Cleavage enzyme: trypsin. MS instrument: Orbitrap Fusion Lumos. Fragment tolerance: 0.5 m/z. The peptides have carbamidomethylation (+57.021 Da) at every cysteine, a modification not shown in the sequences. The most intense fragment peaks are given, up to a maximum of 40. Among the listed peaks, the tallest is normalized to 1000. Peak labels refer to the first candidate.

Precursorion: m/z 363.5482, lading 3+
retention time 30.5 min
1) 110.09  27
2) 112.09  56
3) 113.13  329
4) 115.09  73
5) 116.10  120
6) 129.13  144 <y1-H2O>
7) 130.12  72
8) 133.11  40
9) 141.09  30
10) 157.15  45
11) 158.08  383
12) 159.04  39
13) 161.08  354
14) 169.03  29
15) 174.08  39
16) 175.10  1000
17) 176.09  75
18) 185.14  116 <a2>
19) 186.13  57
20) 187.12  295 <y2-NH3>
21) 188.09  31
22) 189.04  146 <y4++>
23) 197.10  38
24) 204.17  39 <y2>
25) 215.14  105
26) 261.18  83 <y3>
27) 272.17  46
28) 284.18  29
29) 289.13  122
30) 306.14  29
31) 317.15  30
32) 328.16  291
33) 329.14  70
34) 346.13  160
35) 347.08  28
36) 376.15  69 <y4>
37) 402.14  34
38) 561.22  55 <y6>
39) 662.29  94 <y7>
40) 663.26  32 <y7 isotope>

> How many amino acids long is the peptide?
Length: 11 residues.

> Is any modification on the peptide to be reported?
No modifications to list.

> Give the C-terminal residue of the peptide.
Lysine, symbol K.

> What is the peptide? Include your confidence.
1) VITLTGKDGGK [99%]

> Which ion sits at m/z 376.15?
The ion at m/z 376.15 is y4, corresponding to the last 4 residues (DGGK), charge 1+.

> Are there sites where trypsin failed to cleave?
1 left uncut: after K7.

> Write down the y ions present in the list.
y2, y3, y4, y6 and y7.